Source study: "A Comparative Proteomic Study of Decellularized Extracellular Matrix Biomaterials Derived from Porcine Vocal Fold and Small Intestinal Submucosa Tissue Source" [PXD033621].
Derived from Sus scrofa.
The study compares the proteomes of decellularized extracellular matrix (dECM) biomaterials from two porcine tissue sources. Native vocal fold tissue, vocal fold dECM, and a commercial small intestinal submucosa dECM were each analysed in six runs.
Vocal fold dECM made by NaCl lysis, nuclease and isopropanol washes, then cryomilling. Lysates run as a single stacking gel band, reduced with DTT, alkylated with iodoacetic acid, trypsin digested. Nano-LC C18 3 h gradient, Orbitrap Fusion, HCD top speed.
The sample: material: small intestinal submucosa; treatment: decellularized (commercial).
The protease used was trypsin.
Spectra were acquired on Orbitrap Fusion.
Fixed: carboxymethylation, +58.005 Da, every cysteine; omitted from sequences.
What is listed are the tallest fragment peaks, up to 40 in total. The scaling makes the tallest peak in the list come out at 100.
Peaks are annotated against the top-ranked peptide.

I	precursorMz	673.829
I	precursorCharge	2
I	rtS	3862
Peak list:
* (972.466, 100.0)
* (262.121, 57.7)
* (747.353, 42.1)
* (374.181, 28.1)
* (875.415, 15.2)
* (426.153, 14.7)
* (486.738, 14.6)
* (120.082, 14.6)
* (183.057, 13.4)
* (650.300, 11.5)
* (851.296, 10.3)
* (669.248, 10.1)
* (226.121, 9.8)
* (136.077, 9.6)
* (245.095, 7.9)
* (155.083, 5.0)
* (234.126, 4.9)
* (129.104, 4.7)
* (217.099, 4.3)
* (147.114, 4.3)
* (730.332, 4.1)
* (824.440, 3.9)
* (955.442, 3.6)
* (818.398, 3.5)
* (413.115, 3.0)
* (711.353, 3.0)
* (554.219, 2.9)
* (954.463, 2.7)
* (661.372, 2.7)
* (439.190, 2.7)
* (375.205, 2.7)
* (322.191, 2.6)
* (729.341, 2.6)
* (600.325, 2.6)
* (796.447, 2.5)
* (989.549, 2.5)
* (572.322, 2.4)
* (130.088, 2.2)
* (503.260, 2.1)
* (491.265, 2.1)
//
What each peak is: y6+ at 650.300, y7+ +P at 747.353, y7++ at 374.181, y8+ +A at 818.398, y9+ +G at 875.415, y10+ +P at 972.466, y10++ at 486.738, b2+ +FN at 262.121, b3+ +I at 375.205, b6+ +PGA at 600.325, y7-H2O+ at 729.341, y7-NH3+ at 730.332, y10-H2O+ at 954.463, y10-NH3+ at 955.442, b2-NH3+ at 245.095, a2+ at 234.126, a6+ at 572.322, int(PG) at 155.083, int(PGA) at 226.121, int(PGAPPA) at 491.265, immonium F at 120.082
Sequence: FNIPGAPPASM(diox)GR
Certainty: strong
PTMs: dioxidation on M11
Calculated monoisotopic mass: 1345.6449 Da
Explained intensity: 77%
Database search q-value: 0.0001
Neutral mass: 1345.643 Da
Stretches of unproven order: F1-N2, P8-R13